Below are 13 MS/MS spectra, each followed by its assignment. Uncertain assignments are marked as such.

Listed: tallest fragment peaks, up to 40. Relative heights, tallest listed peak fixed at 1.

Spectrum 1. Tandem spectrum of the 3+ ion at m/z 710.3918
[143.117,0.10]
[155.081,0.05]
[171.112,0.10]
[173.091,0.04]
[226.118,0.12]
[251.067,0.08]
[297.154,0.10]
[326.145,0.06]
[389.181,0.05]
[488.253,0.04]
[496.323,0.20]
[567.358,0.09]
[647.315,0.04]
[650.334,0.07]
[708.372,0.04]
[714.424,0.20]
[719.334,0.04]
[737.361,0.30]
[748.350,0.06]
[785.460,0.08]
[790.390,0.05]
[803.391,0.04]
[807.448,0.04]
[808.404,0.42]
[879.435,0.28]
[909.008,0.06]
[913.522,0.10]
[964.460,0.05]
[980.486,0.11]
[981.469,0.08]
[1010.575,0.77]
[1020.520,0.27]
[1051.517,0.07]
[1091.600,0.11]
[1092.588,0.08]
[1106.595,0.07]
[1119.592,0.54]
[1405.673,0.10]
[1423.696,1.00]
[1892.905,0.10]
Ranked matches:
1. SPQPARPGSAAVPGAAFAPIPR(me) (confidence 35%)
Fragment assignments: internal-PGA (226.118), internal-QPA (297.154), y4 (496.323), y5 (567.358), b16++ (708.372), y6 (714.424), y7 (785.460), y19++ (909.008), y9 (913.522), y10 (1010.575), b11 (1020.520), b12 (1119.592)

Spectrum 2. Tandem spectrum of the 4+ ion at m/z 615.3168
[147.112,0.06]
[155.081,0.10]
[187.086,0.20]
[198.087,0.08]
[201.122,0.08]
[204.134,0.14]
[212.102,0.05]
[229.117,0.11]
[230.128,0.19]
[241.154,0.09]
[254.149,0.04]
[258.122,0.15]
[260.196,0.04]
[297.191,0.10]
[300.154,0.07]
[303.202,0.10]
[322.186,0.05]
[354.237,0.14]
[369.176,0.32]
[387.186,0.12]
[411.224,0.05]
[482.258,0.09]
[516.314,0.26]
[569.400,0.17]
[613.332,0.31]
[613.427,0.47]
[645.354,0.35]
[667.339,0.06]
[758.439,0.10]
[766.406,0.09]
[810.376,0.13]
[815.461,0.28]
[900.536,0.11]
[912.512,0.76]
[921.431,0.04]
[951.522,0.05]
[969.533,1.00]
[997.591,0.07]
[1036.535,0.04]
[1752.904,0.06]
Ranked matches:
1. VGTEC(cam)GN(deam)QKVRAWGPGLEGGVVGK with an M+2 precursor (confidence 70%)
2. VGTEC(cam)GNQ(deam)KVRAWGPGLEGGVVGK with an M+2 precursor (confidence 15%)
Fragment assignments for the leading candidate: y1 (147.112), internal-GP (155.081), y2 (204.134), internal-GPG (212.102), internal-AW-CO (230.128), internal-AW (258.122), internal-GLE (300.154), y3 (303.202), b4-H2O (369.176), b4 (387.186), y6 (516.314), y7 (645.354), y8 (758.439), y9 (815.461), y10 (912.512), y11-H2O (951.522), y11 (969.533)

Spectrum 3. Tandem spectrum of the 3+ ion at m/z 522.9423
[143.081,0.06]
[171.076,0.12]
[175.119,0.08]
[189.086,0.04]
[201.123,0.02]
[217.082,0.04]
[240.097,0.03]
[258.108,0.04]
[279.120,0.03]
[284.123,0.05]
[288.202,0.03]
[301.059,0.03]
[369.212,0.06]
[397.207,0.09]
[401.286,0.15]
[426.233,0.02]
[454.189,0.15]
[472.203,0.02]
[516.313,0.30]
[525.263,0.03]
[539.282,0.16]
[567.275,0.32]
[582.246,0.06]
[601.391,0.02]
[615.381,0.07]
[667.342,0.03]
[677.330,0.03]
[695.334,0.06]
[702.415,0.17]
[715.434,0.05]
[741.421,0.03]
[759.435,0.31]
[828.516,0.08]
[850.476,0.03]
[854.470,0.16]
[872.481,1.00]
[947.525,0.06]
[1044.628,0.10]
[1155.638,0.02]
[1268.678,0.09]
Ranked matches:
1. GAP(ox)GP(ox)P(ox)GLP(ox)GSVDLLR (confidence 70%)
Fragment assignments: internal-P(ox)G-CO (143.081), internal-P(ox)G (171.076), y1 (175.119), internal-P(ox)GS-H2O (240.097), internal-P(ox)GS (258.108), internal-P(ox)GP(ox) (284.123), y2 (288.202), internal-P(ox)P(ox)GL (397.207), y3 (401.286), internal-P(ox)GP(ox)P(ox)G (454.189), internal-P(ox)GSVD (472.203), y4 (516.313), internal-P(ox)GP(ox)P(ox)GL (567.275), b7 (582.246), y5 (615.381), a8 (667.342), b8-H2O (677.330), b8 (695.334), y6 (702.415), y7-H2O (741.421), y7 (759.435), y8-H2O (854.470), y8 (872.481), y11 (1155.638), y12 (1268.678)

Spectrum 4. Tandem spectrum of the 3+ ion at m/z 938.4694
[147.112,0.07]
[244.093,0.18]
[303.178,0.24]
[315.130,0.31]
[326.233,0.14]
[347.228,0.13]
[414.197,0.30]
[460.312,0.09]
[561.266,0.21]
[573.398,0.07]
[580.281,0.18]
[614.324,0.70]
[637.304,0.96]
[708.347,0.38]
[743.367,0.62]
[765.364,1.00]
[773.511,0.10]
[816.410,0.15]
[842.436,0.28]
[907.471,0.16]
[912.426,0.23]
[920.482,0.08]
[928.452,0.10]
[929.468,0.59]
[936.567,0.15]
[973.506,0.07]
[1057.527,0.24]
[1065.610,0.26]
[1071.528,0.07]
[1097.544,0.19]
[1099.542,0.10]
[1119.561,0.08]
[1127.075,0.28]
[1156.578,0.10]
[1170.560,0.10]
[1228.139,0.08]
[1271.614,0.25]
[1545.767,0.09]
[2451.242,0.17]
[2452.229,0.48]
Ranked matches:
1. DQAVFPQN(deam)GLVVSSVDVQSVEPVDQR (confidence 95%)
Calculated monoisotopic mass: 2812.3879 Da
Fragment assignments: b2 (244.093), y2 (303.178), b3 (315.130), b4 (414.197), b5 (561.266), y5 (614.324), y6 (743.367), y7 (842.436), y8 (929.468), y9 (1057.527), y21++ (1127.075), y11 (1271.614)

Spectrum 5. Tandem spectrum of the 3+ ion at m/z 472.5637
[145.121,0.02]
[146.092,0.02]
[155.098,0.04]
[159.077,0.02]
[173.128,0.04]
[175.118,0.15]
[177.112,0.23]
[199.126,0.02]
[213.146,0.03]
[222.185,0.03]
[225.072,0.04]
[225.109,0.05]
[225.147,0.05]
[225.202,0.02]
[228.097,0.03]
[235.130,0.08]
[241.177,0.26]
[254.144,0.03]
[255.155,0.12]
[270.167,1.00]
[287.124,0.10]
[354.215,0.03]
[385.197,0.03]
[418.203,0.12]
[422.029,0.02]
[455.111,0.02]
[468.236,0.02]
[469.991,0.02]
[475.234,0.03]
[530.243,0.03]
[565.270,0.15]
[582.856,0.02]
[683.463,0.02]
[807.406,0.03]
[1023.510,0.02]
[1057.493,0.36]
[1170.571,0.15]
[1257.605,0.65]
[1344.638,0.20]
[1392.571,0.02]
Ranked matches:
1. ASSIIDELFQDR with a sodium ion in place of a proton (+21.982 Da); the site is not settled (confidence 90%)
Fragment assignments: b2 (159.077), y1 (175.118), b3-H2O (228.097), y3 (418.203), y4 (565.270), y6 (807.406), y8 (1057.493), y9 (1170.571), y10 (1257.605), y11 (1344.638)

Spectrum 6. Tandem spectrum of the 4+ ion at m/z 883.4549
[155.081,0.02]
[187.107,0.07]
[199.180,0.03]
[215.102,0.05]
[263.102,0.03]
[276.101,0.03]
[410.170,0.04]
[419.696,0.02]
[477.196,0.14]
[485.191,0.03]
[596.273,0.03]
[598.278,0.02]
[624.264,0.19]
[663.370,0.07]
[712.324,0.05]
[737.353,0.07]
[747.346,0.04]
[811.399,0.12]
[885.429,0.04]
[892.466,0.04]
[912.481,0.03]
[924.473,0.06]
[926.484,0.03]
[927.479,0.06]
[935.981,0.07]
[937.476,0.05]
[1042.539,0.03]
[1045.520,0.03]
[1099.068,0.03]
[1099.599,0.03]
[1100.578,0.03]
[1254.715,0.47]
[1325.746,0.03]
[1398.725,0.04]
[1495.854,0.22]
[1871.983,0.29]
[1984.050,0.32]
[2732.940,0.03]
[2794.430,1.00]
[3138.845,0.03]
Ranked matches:
1. DVFDFIPGSDQLNVISC(cam)QGLAPSQGRP(ox)GLSLVK (confidence 35%)
Fragment assignments: internal-PG (155.081), a2 (187.107), b2 (215.102), internal-FD (263.102), internal-FDF (410.170), b4 (477.196), internal-PGSDQL (598.278), b5 (624.264), y13++ (663.370), b6 (737.353), y17++ (892.466), y18-NH3++ (927.479), y18++ (935.981), y21++ (1099.068), y12 (1254.715), y13 (1325.746), y15 (1495.854), y19 (1984.050), y27 (2794.430)

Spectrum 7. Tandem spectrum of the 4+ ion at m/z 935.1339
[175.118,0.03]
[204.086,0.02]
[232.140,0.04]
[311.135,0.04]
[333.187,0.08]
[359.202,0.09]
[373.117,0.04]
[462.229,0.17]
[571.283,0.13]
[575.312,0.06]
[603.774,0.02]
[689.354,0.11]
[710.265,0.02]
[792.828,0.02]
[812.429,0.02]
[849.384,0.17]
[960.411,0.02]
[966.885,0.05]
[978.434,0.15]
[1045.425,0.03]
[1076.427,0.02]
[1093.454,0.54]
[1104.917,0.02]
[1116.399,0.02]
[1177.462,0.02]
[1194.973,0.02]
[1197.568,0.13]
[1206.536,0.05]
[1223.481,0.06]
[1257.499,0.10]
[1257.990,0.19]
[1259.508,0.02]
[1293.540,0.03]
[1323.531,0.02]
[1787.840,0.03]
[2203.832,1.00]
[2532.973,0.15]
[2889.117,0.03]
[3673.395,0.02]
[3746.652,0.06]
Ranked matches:
1. C(cam)Q(-nh3)PGFHSLTEAGC(cam)RPC(cam)SC(cam)DPSGSIDEC(cam)NIETGR (confidence 35%)
Fragment assignments: y1 (175.118), y2 (232.140), y3 (333.187), internal-C(cam)DP (373.117), y4 (462.229), y5 (575.312), y10++ (603.774), y6 (689.354), b6 (710.265), b14++ (792.828), y7 (849.384), y8-H2O (960.411), y8 (978.434), y9-NH3 (1076.427), y9 (1093.454), y10 (1206.536), b19 (2203.832), b26 (2889.117)

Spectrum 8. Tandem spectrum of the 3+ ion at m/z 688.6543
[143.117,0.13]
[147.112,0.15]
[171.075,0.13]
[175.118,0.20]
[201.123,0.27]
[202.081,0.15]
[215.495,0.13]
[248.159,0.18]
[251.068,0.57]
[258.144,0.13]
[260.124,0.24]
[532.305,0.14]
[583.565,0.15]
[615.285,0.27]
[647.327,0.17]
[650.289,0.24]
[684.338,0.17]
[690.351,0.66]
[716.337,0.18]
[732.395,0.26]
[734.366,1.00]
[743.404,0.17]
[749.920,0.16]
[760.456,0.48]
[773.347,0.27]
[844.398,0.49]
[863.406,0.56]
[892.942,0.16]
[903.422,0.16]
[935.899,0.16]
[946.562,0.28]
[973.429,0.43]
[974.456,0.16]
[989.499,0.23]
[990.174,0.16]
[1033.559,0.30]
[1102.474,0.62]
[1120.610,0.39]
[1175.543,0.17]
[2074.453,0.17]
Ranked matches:
1. GHAYSVTGAEEVESN(deam)GSLQK (confidence 98%)
Calculated monoisotopic mass: 2062.9443 Da
Fragment assignments: y1 (147.112), internal-VT (201.123), y2-NH3 (258.144), y5 (532.305), b6 (615.285), y6 (647.327), b7 (716.337), y7 (734.366), b8 (773.347), b9 (844.398), y8 (863.406), b10 (973.429), b11 (1102.474)

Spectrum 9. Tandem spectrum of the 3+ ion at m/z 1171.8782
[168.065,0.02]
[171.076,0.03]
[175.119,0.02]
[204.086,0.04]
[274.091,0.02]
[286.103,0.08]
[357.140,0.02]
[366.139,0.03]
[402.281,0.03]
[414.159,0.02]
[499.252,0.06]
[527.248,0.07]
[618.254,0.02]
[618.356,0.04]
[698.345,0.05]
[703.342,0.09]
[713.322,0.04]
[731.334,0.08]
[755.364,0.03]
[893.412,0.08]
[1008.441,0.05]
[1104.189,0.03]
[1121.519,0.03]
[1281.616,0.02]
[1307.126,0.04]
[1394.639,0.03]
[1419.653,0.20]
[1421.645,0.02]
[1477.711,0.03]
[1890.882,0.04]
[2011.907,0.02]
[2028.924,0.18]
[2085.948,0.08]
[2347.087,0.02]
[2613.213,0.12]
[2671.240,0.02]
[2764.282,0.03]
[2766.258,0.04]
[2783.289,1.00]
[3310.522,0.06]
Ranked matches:
1. GFP(ox)GDAGLP(ox)GPP(ox)GFLGP(ox)P(ox)GPAGTP(ox)GQIDC(cam)DTDVKR (confidence 15%)
2. GFP(ox)GDAGLP(ox)GPP(ox)GFLGPP(ox)GP(ox)AGTP(ox)GQIDC(cam)DTDVKR (confidence 15%)
Too few site-determining ions to place the modification firmly.
Fragment assignments for the leading candidate: internal-P(ox)G (171.076), y1 (175.119), internal-P(ox)GD (286.103), internal-P(ox)GDA (357.140), y3 (402.281), internal-P(ox)GDAG (414.159), internal-P(ox)GQID (527.248), b7 (618.254), y5 (618.356), a8 (703.342), b8-H2O (713.322), b8 (731.334), y7 (893.412), y8 (1008.441), y9 (1121.519), y12 (1419.653), y19-NH3 (2011.907), y19 (2028.924), y20 (2085.948), y25 (2613.213), y27-NH3 (2766.258), y27 (2783.289)

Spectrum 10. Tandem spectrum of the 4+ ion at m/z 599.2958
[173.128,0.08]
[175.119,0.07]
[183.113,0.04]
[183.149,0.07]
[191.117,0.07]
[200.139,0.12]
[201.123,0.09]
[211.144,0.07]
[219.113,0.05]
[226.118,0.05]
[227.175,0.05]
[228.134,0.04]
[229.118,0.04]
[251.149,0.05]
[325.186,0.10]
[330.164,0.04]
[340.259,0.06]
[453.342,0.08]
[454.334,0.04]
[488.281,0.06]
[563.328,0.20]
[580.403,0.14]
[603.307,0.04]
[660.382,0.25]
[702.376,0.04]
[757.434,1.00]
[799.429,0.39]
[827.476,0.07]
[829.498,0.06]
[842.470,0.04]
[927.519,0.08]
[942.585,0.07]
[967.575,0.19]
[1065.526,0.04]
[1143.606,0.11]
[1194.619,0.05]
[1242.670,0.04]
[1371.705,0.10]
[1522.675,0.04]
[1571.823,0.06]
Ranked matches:
1. AC(cam)EGGKFATVEVTDKPVDEALR with an M+2 precursor (confidence 90%)
Calculated monoisotopic mass: 2391.1740 Da
Fragment assignments: y1 (175.119), internal-TVE (330.164), y4 (488.281), y5 (603.307), y6 (702.376), y7 (799.429), y8 (927.519), y10 (1143.606), y11 (1242.670), y12 (1371.705), y14 (1571.823)

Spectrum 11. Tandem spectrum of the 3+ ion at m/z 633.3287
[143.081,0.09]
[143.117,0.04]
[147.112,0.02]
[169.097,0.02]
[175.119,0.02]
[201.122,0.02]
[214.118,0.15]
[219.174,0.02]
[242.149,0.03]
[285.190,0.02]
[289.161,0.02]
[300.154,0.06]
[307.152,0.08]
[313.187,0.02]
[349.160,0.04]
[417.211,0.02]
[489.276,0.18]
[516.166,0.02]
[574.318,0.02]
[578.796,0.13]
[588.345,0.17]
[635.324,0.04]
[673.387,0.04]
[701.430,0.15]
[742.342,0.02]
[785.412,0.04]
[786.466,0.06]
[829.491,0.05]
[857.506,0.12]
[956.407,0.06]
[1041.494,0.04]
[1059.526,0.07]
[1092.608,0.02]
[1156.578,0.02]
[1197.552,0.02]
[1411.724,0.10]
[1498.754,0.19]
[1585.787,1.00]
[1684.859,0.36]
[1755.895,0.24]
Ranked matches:
1. AAAVSSGFDGAIQLVSLGGR plus a sodium ion in place of a proton (+21.982 Da), site not determined (confidence 90%)
Fragment assignments: b2 (143.081), y1 (175.119), internal-SL (201.122), b3 (214.118), internal-IQ (242.149), a4 (285.190), y3 (289.161), b4 (313.187), y5 (489.276), y6 (588.345), y7 (701.430), y8 (829.491), b11 (956.407), b13 (1197.552), y14 (1411.724), y15 (1498.754), y16 (1585.787), y17 (1684.859), y18 (1755.895)

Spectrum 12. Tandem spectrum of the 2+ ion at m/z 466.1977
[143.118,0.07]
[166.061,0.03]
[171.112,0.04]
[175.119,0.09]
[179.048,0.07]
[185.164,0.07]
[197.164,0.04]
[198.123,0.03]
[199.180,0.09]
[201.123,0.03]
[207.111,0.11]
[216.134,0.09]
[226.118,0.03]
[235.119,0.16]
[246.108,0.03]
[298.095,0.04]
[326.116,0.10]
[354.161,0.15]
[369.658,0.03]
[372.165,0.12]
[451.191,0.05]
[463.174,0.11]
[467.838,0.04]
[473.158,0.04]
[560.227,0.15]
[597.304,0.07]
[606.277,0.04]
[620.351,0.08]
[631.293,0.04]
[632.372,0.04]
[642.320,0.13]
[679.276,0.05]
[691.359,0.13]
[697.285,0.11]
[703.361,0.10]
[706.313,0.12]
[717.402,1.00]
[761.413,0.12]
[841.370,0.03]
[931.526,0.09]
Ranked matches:
1. AYHPHC(cam)F (confidence 95%)
Calculated monoisotopic mass: 930.3807 Da
Fragment assignments: a2 (207.111), y2 (326.116), b3 (372.165), y3 (463.174), y4 (560.227), b5 (606.277), y5 (697.285)

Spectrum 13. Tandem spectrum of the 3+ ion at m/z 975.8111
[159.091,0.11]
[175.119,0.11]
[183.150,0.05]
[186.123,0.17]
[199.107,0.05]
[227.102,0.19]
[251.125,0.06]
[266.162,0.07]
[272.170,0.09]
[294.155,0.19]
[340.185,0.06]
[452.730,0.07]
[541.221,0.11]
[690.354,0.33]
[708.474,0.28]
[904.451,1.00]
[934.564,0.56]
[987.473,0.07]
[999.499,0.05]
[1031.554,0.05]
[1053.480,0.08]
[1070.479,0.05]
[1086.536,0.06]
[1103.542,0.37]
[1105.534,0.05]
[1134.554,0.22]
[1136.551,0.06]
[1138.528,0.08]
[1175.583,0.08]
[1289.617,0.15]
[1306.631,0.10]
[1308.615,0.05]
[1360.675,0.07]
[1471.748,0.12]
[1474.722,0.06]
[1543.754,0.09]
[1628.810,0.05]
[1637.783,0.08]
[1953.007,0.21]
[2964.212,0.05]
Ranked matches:
1. H(cam)VPEAVPEAFPELYWQAPPSYLGDR (confidence 25%)
2. (cam)-HVPEAVPEAFPELYWQAPPSYLGDR (confidence 15%)
Too few site-determining ions to place the modification firmly.
Fragment assignments for the leading candidate: Imm-W (159.091), y1 (175.119), internal-PE-CO (199.107), internal-PE (227.102), a2 (266.162), b2 (294.155), internal-PEL (340.185), y8++ (452.730), b6 (690.354), y8 (904.451), y10 (1103.542), b10 (1134.554), y11 (1289.617)

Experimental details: This one is from Homo sapiens. Observational proteomic study comparing podocyte proteins in laser-microdissected glomeruli from kidney biopsies of adults with minimal change disease and primary focal segmental glomerulosclerosis against membranous nephropathy (proteinuric control) and time-zero kidney transplant biopsies (nonproteinuric control). Each case was processed and analysed separately by label-free LC-MS/MS. Cleavage enzyme: trypsin. Data were collected on Q Exactive.